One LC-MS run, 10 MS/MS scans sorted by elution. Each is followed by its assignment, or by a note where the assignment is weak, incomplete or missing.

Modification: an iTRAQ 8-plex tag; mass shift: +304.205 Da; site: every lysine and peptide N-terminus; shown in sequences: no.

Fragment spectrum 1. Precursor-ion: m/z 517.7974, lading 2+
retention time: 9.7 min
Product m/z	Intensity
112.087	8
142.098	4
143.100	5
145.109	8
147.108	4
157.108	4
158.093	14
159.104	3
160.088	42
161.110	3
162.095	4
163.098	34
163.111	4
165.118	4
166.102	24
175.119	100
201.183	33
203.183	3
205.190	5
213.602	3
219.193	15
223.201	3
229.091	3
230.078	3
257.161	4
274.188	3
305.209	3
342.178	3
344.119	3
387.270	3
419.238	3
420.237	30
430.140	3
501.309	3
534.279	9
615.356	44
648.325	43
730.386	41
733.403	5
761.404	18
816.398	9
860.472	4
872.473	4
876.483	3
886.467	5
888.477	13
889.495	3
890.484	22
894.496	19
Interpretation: unidentified

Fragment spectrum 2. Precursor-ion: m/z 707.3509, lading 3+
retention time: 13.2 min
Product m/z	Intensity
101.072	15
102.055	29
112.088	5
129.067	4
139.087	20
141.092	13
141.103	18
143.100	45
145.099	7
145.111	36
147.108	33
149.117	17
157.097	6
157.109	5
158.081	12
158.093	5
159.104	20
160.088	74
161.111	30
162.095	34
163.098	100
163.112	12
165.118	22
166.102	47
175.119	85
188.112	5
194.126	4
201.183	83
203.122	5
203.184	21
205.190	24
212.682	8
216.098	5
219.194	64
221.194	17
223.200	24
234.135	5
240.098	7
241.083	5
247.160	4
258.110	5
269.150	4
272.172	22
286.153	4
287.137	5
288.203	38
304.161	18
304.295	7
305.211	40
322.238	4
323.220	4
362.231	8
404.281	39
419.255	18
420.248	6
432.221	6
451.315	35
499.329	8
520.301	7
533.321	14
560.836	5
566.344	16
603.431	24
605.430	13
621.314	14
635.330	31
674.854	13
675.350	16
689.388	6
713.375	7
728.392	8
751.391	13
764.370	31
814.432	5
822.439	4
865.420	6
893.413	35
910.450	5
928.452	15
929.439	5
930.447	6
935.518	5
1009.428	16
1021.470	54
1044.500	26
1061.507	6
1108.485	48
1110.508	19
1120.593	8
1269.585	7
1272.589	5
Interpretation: no peptide assigned

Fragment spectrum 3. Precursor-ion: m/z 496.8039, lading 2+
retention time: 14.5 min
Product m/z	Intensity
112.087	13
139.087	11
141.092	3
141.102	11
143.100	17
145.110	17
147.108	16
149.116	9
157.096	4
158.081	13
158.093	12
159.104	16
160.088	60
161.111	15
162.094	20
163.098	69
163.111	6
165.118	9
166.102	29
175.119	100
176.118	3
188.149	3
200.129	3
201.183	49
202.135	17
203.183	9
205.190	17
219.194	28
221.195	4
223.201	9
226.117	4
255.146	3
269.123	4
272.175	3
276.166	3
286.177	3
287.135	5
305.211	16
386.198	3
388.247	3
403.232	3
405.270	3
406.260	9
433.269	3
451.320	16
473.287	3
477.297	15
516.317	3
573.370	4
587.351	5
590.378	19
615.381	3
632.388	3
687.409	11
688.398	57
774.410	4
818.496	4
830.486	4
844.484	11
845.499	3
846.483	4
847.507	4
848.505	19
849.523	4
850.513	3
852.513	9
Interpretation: no reliable match

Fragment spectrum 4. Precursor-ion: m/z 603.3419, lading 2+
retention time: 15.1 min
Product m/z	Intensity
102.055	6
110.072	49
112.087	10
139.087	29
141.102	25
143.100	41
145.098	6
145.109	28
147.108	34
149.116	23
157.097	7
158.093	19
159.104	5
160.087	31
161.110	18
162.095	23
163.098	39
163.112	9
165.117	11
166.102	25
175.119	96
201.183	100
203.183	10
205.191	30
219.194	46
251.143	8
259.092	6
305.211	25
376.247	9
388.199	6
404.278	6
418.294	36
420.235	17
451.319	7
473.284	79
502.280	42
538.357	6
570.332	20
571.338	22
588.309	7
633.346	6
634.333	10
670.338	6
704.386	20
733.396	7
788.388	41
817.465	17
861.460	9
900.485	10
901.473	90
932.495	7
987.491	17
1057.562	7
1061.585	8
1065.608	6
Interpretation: LAEDGAAVR 0.90
Peak identities: 175.119 [y1], 473.284 [y5], 588.309 [y6], 788.388 [y8], 418.294 [b1], 733.396 [b4], 861.460 [b6], 932.495 [b7], 158.093 [y1-NH3], 102.055 [imm E], 112.087 [imm R-NH3], 305.211 [intact tag]

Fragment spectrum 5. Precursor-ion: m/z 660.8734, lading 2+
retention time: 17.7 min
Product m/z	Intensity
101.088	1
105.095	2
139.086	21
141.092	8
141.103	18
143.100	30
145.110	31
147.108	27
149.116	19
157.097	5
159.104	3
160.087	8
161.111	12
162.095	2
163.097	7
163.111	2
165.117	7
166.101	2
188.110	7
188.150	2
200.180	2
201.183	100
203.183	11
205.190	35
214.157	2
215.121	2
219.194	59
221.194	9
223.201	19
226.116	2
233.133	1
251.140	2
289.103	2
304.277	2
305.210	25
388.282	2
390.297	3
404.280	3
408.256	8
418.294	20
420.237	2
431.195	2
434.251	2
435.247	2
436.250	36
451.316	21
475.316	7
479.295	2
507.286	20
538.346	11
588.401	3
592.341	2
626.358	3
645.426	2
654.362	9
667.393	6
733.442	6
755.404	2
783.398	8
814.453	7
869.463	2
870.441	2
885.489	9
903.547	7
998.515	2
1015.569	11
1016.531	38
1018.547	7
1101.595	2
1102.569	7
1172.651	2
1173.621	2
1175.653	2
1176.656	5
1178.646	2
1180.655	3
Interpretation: unassigned

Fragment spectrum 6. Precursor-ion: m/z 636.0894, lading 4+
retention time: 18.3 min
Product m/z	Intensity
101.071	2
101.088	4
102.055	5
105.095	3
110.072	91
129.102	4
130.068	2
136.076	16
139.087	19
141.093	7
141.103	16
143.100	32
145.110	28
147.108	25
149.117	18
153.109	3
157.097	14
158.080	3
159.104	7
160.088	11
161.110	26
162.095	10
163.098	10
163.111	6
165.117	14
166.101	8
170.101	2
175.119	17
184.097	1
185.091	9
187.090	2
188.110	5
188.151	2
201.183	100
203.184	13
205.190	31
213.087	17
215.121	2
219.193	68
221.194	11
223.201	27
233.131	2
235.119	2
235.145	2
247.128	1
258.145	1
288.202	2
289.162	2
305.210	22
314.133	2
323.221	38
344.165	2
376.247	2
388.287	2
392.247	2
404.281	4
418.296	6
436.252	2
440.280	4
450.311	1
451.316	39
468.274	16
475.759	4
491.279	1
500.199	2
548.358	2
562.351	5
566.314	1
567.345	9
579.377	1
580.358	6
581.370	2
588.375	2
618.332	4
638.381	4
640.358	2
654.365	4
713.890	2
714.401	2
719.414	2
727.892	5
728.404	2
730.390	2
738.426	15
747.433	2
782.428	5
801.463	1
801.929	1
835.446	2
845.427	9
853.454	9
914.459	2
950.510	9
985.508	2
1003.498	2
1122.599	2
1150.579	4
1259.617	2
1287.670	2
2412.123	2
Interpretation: unassigned

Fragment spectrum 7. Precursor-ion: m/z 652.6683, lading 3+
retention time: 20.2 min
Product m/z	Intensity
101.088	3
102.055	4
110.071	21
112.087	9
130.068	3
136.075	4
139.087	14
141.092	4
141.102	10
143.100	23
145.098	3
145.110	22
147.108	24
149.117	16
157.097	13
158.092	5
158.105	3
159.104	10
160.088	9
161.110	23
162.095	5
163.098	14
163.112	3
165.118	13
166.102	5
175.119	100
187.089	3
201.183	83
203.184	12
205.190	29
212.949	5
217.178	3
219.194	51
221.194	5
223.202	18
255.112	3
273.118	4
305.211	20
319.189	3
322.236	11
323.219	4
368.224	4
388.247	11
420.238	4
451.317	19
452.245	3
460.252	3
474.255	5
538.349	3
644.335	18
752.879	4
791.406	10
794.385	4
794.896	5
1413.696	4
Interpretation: M[Oxidation]GSAGGLDRFPSGLDR 0.90
Peak identities: 175.119 [y1], 460.252 [y4], 644.335 [y6], 791.406 [y7], 474.255 [y8^2+], 752.879 [y15^2+], 452.245 [b1], 158.092 [y1-NH3], 273.118 [y2-NH3], 112.087 [imm R-NH3], 305.211 [intact tag]

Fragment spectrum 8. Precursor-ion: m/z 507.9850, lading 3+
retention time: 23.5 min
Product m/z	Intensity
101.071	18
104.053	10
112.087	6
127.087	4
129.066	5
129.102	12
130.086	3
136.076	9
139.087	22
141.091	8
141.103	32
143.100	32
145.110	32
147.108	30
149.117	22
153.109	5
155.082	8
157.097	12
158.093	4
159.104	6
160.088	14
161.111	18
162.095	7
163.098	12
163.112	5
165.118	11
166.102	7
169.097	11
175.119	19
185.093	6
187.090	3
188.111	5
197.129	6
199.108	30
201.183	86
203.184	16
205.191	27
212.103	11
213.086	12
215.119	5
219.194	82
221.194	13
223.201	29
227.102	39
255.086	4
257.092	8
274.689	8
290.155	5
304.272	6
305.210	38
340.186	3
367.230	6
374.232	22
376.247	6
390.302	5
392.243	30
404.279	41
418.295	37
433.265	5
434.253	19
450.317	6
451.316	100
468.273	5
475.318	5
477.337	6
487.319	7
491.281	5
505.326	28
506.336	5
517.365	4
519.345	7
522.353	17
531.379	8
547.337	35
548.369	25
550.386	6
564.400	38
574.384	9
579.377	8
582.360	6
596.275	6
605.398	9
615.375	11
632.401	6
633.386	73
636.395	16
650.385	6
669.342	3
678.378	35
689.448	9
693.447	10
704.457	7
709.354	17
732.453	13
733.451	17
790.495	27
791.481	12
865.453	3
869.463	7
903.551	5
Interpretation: SLQVPEIK 0.98
Peak identities: 451.316 [y1], 564.400 [y2], 693.447 [y3], 790.495 [y4], 392.243 [b1], 505.326 [b2], 633.386 [b3], 732.453 [b4], 487.319 [b2-H2O], 615.375 [b3-H2O], 477.337 [a2], 704.457 [a4], 340.186 [internal-PEI], 101.071 [imm Q], 305.210 [intact tag]
Probable second peptide in the scan: ELMIPGGAK/3 at m/z 508.64, with 522.353 [y2], 547.337 [b2], 579.377 [y3], 636.395 [y4], 678.378 [b3], 733.451 [y5]

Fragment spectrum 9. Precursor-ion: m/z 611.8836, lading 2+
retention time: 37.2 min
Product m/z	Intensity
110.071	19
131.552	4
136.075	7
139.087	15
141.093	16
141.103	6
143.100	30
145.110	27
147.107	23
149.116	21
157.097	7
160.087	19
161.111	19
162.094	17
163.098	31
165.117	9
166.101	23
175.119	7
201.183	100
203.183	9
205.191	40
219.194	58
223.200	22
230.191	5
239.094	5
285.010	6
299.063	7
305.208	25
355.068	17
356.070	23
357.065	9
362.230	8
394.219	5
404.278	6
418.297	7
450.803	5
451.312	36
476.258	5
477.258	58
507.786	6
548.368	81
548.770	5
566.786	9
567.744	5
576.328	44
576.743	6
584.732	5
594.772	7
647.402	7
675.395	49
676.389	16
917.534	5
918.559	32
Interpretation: unknown

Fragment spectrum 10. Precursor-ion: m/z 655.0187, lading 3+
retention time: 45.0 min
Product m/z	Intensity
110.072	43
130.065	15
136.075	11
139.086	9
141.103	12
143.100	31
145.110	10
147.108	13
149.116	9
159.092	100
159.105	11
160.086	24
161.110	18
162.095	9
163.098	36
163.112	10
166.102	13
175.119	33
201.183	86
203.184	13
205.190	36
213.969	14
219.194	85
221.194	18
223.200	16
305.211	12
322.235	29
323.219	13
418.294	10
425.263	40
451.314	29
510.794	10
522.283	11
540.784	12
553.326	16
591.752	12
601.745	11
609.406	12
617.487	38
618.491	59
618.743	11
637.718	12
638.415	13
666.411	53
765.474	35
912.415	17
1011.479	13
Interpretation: no reliable match

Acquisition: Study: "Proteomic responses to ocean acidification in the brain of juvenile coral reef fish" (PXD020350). Biological source: Acanthochromis polyacanthus. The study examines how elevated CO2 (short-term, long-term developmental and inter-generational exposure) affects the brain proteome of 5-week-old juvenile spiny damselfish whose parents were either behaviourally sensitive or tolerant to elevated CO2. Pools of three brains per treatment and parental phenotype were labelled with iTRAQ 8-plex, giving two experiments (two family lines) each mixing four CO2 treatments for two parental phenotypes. Enzymatic digestion was performed using trypsin. These spectra were measured on Q Exactive HF.